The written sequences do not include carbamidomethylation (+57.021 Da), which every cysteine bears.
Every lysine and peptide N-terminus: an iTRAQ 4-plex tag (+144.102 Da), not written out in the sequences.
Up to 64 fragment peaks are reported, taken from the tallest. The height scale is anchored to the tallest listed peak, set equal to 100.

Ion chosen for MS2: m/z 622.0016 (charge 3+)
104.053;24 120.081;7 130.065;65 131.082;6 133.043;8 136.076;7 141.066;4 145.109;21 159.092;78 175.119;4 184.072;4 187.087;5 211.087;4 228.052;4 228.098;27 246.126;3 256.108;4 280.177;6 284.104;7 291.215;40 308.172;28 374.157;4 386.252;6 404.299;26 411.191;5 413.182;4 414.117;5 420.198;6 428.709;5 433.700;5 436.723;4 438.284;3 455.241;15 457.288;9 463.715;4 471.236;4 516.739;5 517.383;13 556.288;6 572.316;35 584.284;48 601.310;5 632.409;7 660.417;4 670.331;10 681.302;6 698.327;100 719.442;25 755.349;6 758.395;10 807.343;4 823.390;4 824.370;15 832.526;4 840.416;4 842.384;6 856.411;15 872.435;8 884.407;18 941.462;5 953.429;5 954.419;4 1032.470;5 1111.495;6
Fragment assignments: immonium C(cam) at 133.043; cleaved tag at 145.109; immonium W at 159.092; y1 at 291.215; b2 at 386.252; y2 at 404.299; b3 at 457.288; y3 at 517.383; b4 at 572.316; y4 at 632.409; y5 at 719.442; b5 at 758.395; y6 at 832.526; b6 at 872.435; b7 at 1032.470
Sequences that fit: {"LQADWNCLSDLLK": "99%"}
Modifications: only the fixed ones
Molecular formula: C77[13C]6H134N20[15N]2O24S
Share of listed intensity explained: 35%
Bond coverage: 11 of 12
Source protein: Beta-1,3-galactosyl-O-glycosyl-glycoprotein beta-1,6-N-acetylglucosaminyltransferase 4 (Gcnt4, E9Q649)
Protein positions: 204-216
Organism: Mus musculus
Observed mass: 1862.983 Da

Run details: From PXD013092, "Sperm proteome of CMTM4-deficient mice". Material from Mus musculus was analysed. Conditions of this sample: material: sperm; itraq mix: Cmtm4 knockout and wild type. Enzyme used for proteolysis: trypsin. Instrument | Q Exactive.